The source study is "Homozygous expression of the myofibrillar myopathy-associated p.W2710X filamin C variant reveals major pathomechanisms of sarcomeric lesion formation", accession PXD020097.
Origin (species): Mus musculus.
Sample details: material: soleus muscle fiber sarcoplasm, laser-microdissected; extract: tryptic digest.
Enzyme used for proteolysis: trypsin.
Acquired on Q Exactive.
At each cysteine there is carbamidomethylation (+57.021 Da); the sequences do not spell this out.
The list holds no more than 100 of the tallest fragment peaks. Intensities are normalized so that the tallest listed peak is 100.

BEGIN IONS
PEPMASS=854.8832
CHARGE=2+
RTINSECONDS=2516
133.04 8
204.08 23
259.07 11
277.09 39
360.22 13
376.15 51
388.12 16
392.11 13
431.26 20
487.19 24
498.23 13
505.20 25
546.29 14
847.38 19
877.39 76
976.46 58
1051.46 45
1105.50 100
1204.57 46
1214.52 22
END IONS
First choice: VEM(ox)EVEVSEDDANVK [almost certain]
Molecular formula: C69H113N17O31S; Error: +0.5 ppm; Explained intensity: 75%; Species: Mus musculus
Ions assigned: 1105.50 y10, 877.39 y8, 976.46 y9, 376.15 b3, 1204.57 y11, 277.09 int. EM(ox), 505.20 b4, 487.19 b4-H2O, 431.26 y4, 546.29 y5, 360.22 y3, 259.07 int. EM(ox)-H2O
Probable co-eluting peptide: CACTYGFTGPQCER/2 at m/z 853.84, with 392.11 b3, 847.38 y7, 1051.46 y9, 1214.52 y10